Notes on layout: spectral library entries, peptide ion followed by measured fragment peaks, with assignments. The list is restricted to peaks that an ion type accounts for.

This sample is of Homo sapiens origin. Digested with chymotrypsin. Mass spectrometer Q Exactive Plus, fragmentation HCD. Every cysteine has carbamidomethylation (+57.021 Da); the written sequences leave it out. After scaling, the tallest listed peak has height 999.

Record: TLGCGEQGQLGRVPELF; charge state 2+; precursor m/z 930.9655
1. 101.071		79 <immonium Q>
2. 120.081		80 <immonium F>
3. 133.043		112 <immonium C(cam)>
4. 166.086		124 <y1>
5. 187.144		832 <a2>
6. 190.064		70 <internal-GC-CO>
7. 199.107		156 <internal-PE-CO>
8. 215.139		378 <b2>
9. 218.059		204 <internal-GC>
10. 227.102		870 <internal-PE>
11. 272.159		129 <b3>
12. 275.080		69 <internal-GCG>
13. 279.170		343 <y2>
14. 326.171		88 <internal-VPE>
15. 340.186		673 <internal-PEL>
16. 347.101		90 <internal-CGE>
17. 404.124		133 <internal-GCGE>
18. 404.196		95 <a4>
19. 432.189		103 <b4>
20. 471.199		62 <b5-H2O>
21. 487.253		78 <y4-H2O>
22. 505.265		999 <y4>
23. 600.241		132 <b6-H2O>
24. 604.333		179 <y5>
25. 618.255		96 <b6>
26. 629.303		93 <b12^2>
27. 678.838		96 <b13^2>
28. 727.365		101 <b14^2>
29. 728.296		83 <b7-H2O>
30. 746.311		82 <b7>
31. 760.434		178 <y6>
32. 791.885		123 <b15^2>
33. 817.455		890 <y7>
34. 848.427		66 <b16^2>
35. 1044.471		100 <b10>
36. 1058.599		151 <y9>
37. 1115.619		794 <y10>
38. 1226.655		124 <y11-NH3>
39. 1243.677		424 <y11>
40. 1257.599		320 <b12>
41. 1328.673		456 <a13>
42. 1356.668		755 <b13>
43. 1372.723		117 <y12>
44. 1429.742		380 <y13>
45. 1582.771		59 <b15>
46. 1646.795		236 <y15>
Match probability: 99%

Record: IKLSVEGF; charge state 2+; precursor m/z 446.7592
1. 120.081		836 <immonium F>
2. 166.086		999 <y1>
3. 205.097		887 <y2-H2O>
4. 223.107		550 <y2>
5. 242.186		136 <b2>
6. 334.140		109 <y3-H2O>
7. 355.269		51 <b3>
8. 727.436		65 <b7>
9. 779.428		209 <y7>
Match probability: 99%

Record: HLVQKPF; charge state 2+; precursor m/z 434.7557
1. 101.071		98 <immonium Q>
2. 110.071		999 <immonium H>
3. 120.081		798 <immonium F>
4. 166.086		301 <y1>
5. 223.155		596 <a2>
6. 226.154		57 <internal-KP>
7. 228.134		281 <internal-VQ>
8. 251.150		676 <b2>
9. 257.161		94 <internal-QK>
10. 263.138		942 <y2>
11. 332.208		252 <b3-H2O>
12. 341.217		107 <internal-LVQ>
13. 350.218		205 <b3>
14. 356.228		63 <internal-VQK>
15. 391.233		145 <y3>
16. 478.277		165 <b4>
17. 519.289		47 <y4>
18. 588.356		56 <b5-H2O>
19. 606.375		107 <b5>
20. 618.361		105 <y5>
21. 731.437		44 <y6>
Match probability: 99%

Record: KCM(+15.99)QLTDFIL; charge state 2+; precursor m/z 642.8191
1. 101.071		27 <immonium Q>
2. 120.081		999 <immonium F>
3. 132.102		147 <y1>
4. 215.138		21 <internal-LT>
5. 217.081		82 <internal-TD>
6. 233.164		74 <internal-FI-CO>
7. 235.107		89 <internal-DF-CO>
8. 245.185		178 <y2>
9. 261.159		31 <internal-FI>
10. 263.102		48 <internal-DF>
11. 339.158		69 <b5^2>
12. 364.151		56 <internal-TDF>
13. 376.186		20 <internal-DFI>
14. 380.677		57 <b6-H2O^2>
15. 389.683		67 <b6^2>
16. 438.190		77 <b7-H2O^2>
17. 447.194		92 <b7^2>
18. 511.723		30 <b8-H2O^2>
19. 520.730		50 <b8^2>
20. 549.217		27 <internal-CM(+15.99)QL>
21. 564.225		85 <b4>
22. 613.311		19 <b5-CH4SO>
23. 660.281		21 <b5-NH3>
24. 677.308		124 <b5>
25. 760.351		33 <b6-H2O>
26. 778.356		77 <b6>
27. 829.383		70 <b7-CH4SO>
28. 875.374		47 <b7-H2O>
29. 893.383		633 <b7>
30. 976.454		176 <b8-CH4SO>
31. 1012.456		58 <a8>
32. 1022.440		93 <b8-H2O>
33. 1040.452		599 <b8>
34. 1089.531		29 <b9-CH4SO>
35. 1153.534		46 <b9>
Match probability: 99%